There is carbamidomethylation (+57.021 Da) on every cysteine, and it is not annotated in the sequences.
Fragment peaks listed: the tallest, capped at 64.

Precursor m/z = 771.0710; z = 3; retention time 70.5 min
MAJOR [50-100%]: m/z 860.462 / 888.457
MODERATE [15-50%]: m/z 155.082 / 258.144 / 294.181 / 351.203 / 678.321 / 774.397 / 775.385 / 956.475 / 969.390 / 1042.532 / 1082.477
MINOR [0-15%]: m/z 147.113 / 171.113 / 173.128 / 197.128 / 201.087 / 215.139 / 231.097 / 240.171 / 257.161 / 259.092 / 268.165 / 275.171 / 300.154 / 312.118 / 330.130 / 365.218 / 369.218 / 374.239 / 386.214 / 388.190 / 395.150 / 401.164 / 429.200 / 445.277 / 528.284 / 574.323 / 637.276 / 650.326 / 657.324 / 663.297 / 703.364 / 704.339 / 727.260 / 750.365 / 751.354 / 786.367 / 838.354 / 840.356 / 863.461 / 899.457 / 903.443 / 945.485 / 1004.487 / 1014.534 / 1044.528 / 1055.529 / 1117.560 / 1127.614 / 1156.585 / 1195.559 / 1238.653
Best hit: AGTRYEPLPGLTVGLEEYAFK - confident
Monoisotopic mass: 2310.1896 Da | Precursor error: +0.7 ppm | Share of listed intensity explained: 49% | Backbone bonds with an ion: 14 of 20 | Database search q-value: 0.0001 | Taxon: Madurella mycetomatis | Residues whose order the peaks leave open: A1-R4, Y5-E6, P9-G10, T12-V13
Peak labels: y1 147.113 | internal TVG 258.144 | internal LPG 268.165 | y2 294.181 | internal GLE 300.154 | y3 365.218 | b4 386.214 | b7^2 388.190 | internal GLEE 429.200 | y4 528.284 | a6 650.326 | y5 657.324 | b6 678.321 | y6 786.367 | a8 860.462 | b8 888.457 | y7 899.457 | y8 956.475 | a10 1014.534 | b10 1042.532 | y10 1156.585 | b12-H2O 1238.653

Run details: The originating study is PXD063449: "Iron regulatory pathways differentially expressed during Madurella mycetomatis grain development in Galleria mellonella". The sample was taken from Madurella mycetomatis. Recorded for this sample: strain: MM55; material: mycelia; treatment: iron limitation; time: 7 days; medium: iron-deplete yeast nitrogen base with glucose and glutamine, pH 6.5; extract: SDS lysate, FASP tryptic digest. The peptides result from digestion with trypsin. Instrument: Q Exactive (fragmentation by HCD).